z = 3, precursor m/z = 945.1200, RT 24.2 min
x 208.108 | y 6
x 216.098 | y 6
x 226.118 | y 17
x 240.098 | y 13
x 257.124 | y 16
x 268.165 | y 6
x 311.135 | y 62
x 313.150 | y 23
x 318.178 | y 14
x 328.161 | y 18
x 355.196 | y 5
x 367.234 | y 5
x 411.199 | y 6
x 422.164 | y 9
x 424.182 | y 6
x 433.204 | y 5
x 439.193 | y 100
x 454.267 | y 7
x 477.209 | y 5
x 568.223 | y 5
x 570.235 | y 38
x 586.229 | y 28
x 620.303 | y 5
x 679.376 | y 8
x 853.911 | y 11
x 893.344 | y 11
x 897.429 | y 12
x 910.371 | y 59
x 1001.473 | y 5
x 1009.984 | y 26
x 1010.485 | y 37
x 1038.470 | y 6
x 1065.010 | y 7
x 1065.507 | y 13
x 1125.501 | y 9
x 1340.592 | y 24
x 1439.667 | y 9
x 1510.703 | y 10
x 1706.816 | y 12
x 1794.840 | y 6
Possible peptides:
- QAQQMVQPQSPVAVSQSKPGC[Carbamidomethyl]YDNGK isolated at M+1 - probable
Theoretical neutral mass: 2831.3331 Da
Matched intensity: 86%
Taxon: Homo sapiens
Observed mass: 2832.338 Da (M+1 peak)
Assignments:
QS internal	216.098
QP internal	226.118
QQ internal	257.124
PVA internal	268.165
b3-NH3	311.135
PQS internal	313.150
y3	318.178
b3	328.161
SPVA internal	355.196
PVAV internal	367.234
y4	433.204
b4-NH3	439.193
PVAVS internal	454.267
b5-NH3	570.235
y16(2+)	853.911
y8-NH3	893.344
y17(2+)	897.429
y8	910.371
y19-NH3(2+)	1001.473
y19(2+)	1009.984
y19(2+)+i	1010.485
y9	1038.470
y20-H2O(2+)	1065.010
y20-NH3(2+)	1065.507
y10	1125.501
y12	1340.592
y13	1439.667
y14	1510.703
y16	1706.816

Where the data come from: The sample is from Homo sapiens. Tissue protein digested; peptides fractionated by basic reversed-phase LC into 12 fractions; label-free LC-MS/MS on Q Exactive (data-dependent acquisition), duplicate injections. Recorded for this sample: material: lung tissue; clinical group: lung squamous cell carcinoma tumor; method: label-free LC-MS/MS, Q Exactive, basic reversed-phase fractionation; fraction: bRPLC fraction 02. Peptides were generated by digestion with trypsin. Acquired with HCD fragmentation.